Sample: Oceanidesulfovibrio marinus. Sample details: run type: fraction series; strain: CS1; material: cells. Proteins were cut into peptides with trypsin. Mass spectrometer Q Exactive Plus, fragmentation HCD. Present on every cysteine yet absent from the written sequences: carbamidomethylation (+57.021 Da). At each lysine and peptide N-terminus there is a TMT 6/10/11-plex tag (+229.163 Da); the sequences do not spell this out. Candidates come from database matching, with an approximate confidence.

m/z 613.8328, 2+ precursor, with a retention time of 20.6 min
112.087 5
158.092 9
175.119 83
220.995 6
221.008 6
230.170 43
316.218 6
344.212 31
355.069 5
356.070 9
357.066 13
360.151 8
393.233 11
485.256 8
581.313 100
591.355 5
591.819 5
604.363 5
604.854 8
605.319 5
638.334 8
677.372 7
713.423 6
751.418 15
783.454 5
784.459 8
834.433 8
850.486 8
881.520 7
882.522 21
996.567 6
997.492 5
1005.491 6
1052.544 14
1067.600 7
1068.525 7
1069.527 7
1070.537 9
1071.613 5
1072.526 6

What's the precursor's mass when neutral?
From (m/z − 1.00728) × 2 we get 1225.651 Da.

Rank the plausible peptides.
YTGSIVSDR
Estimated confidence: 99%
Other candidates: none

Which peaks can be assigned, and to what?
112.09 -> R-NH3 immonium, 158.09 -> y1-NH3, 175.12 -> y1, 230.17 -> intact tag, 360.15 -> y3-NH3, 393.23 -> b1, 605.32 -> parent-NH3++, 638.33 -> b4, 751.42 -> b5, 834.43 -> y8, 850.49 -> b6, 1052.54 -> b8

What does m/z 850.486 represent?
The peak at m/z 850.486 comes from b6, that is, the first 6 residues (YTGSIV), charge 1+.

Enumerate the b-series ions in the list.
b1, b4, b5, b6 and b8.

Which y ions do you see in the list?
y1 and y8.